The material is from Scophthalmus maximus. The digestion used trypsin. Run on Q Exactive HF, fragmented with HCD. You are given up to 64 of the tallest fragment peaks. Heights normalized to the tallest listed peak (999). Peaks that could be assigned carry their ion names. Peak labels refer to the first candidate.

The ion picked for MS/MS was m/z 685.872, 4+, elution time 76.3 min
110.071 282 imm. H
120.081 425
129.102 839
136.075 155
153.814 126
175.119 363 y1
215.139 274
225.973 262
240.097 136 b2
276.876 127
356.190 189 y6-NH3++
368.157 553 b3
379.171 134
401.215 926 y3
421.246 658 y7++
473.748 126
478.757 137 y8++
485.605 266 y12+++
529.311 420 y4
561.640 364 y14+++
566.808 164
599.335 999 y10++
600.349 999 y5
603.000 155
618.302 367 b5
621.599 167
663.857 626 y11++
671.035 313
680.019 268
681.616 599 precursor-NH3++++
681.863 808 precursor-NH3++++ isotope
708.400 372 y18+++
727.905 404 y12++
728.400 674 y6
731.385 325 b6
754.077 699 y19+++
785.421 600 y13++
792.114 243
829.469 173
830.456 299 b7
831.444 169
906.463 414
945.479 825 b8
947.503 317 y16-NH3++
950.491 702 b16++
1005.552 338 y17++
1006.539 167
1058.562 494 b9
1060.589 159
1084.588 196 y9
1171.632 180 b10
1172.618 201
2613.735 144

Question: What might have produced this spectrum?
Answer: [-17.0265]-QQQLHIVDLLDKEIQDLQAKPER (confident, 99%)

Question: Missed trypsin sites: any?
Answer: The number of missed sites is 1: after K12.

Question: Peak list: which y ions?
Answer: y1, y3, y4, y5, y6, y7, y8, y9, y10, y11, y12, y13, y14, y17, y18 and y19.